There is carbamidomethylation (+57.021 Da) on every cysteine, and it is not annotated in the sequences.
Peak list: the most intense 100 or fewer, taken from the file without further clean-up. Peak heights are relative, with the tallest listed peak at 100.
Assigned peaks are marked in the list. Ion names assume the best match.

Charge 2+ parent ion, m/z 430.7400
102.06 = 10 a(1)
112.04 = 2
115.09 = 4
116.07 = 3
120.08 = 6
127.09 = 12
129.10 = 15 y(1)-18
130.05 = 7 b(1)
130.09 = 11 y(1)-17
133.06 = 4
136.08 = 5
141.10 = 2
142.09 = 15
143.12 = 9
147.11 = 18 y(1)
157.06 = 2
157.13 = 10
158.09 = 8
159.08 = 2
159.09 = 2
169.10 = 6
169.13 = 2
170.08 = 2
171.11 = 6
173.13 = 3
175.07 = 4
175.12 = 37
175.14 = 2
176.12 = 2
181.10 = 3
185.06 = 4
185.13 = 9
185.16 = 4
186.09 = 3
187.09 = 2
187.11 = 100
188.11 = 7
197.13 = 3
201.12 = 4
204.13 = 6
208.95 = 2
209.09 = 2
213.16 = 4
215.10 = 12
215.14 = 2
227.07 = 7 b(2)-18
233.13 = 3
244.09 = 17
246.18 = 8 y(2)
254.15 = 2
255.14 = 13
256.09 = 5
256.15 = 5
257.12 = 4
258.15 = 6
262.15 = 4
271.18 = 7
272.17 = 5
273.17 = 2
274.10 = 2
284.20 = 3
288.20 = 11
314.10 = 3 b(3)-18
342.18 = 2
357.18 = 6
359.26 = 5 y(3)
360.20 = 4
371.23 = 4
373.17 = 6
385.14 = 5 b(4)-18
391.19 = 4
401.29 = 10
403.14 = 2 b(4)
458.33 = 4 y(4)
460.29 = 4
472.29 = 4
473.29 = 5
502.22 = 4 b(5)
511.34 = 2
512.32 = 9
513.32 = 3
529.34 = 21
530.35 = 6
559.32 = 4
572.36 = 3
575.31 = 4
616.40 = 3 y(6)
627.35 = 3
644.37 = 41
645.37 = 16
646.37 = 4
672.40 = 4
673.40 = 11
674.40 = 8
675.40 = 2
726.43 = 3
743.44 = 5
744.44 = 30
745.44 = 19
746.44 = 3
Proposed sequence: (ac)-SDSAVLVK (confidence 90%)
Molecular formula: C37H65N9O14; Theoretical neutral mass: 859.4651 Da; Explained intensity: 14%; Bond coverage: 6 of 7; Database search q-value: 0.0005; From protein: Uncharacterized protein (PTTT1_LOCUS25067, A0A8J9X3X2); Residues: 2-9; Organism: Phaeodactylum tricornutum; Observed mass: 859.465 Da; Stretches of unproven order: S3-A4

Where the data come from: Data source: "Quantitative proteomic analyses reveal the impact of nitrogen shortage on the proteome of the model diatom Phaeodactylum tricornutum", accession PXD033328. Source organism: Phaeodactylum tricornutum. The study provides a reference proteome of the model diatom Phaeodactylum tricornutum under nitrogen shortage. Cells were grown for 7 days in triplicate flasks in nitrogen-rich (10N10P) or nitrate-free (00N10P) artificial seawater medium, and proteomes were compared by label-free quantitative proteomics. The sample: strain: Pt1 CCMP2561; material: cells; time: 7 days. Proteins were subjected to digestion with trypsin. Precursors were fragmented using HCD; instrument: Q Exactive HF.